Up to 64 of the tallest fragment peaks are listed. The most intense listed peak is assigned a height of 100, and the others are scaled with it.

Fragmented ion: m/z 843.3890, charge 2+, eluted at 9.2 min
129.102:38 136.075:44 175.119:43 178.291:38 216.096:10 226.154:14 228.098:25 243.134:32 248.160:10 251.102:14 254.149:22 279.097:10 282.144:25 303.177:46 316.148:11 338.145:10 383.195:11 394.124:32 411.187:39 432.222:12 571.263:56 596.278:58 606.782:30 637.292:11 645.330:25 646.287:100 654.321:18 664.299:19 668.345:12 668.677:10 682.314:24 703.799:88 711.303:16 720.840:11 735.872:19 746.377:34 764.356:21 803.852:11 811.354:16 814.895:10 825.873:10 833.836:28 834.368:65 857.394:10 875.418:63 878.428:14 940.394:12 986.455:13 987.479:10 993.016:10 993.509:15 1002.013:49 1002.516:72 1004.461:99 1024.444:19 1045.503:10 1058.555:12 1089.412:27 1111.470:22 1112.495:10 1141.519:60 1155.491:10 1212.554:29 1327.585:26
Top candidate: ASSLDAHEETGGVEQR, 99%
PTMs: none; Chemical formula: C67H108N22O29; Calculated mass: 1684.7653 Da; Error: -1.1 ppm; Share of listed intensity explained: 41%; Bond coverage: 13 of 15; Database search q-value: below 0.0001; Protein: Serine/threonine-protein phosphatase 4 regulatory subunit 1 (Ppp4r1, Q8K2V1); Protein's organism: Mus musculus; Precursor neutral mass: 1684.763 Da; Order not fixed by the main ion series: A1-S2
Fragment annotation: 175.119 = y1, 216.096 = TGG internal, 228.098 = b3-H2O, 303.177 = y2, 316.148 = SLD internal, 338.145 = AHE internal, 432.222 = y3, 571.263 = y10++, 606.782 = y11++, 645.330 = y6, 654.321 = a7, 664.299 = y12++, 682.314 = b7, 720.840 = y13++, 746.377 = y7, 764.356 = y14++, 811.354 = b8, 875.418 = y8, 940.394 = b9, 986.455 = y9-H2O, 1004.461 = y9, 1141.519 = y10, 1155.491 = b12, 1212.554 = y11, 1327.585 = y12

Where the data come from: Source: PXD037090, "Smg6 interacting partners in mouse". The sample analysed here came from Mus musculus. Adult mouse testis lysate in nondenaturing buffer; IP with anti-SMG6, anti-SMG7 or rabbit IgG on Dynabeads Protein G; washed; nanoLC (C18, 30 min gradient) Orbitrap MS with HCD data-dependent acquisition. Recorded for this sample: material: chromatoid body from testis; genotype: control (Smg6 floxed, Ngn3-Cre negative); extract: DDX4 immunoprecipitation (chromatoid body isolation). Proteins were cut into peptides with trypsin. The instrument in this experiment was LTQ Orbitrap Elite; ions were fragmented by HCD.